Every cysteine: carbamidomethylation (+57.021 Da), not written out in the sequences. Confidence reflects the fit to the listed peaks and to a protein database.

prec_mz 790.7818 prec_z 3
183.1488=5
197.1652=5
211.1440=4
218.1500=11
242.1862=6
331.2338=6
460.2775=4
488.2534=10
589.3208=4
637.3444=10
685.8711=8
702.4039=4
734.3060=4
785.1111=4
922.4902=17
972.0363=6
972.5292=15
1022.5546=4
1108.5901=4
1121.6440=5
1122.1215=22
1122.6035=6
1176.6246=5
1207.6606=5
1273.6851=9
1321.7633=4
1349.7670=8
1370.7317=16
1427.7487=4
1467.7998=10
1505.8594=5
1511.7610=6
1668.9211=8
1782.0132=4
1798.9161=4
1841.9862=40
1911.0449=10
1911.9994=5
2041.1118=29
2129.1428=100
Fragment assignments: 218.1500 -> y2 | 331.2338 -> y3 | 460.2775 -> y4 | 589.3208 -> y5 | 702.4039 -> y6 | 922.4902 -> y8 | 1841.9862 -> y16 | 972.0363 -> y17²⁺ | 2129.1428 -> y19 | 242.1862 -> b2 | 1349.7670 -> b12 | 1505.8594 -> b14 | 1668.9211 -> b15 | 1782.0132 -> b16 | 1911.0449 -> b17 | 785.1111 -> parent-NH3³⁺
Top hit: KLSVTPPREELVVGYLEEIAK
Match probability: 99%
Modified residues: none | Calculated monoisotopic mass: 2369.3206 Da | Error: +1.2 ppm | Bond coverage: 11 of 20 | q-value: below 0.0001 | Protein: DUF292-domain-containing protein (SMACR_01828, A0A8S9A2Z4) | Protein's organism: Sordaria macrospora | Measured neutral mass: 2369.324 Da

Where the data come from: organism=Sordaria macrospora. Experimental condition: strain: R19027 (wild type); genotype: wild type; genome: PRJNA391581; material: mycelium; time: 7 days; medium: BMM liquid medium; method: trypsin digestion, pH 8. The proteins were cleaved with trypsin.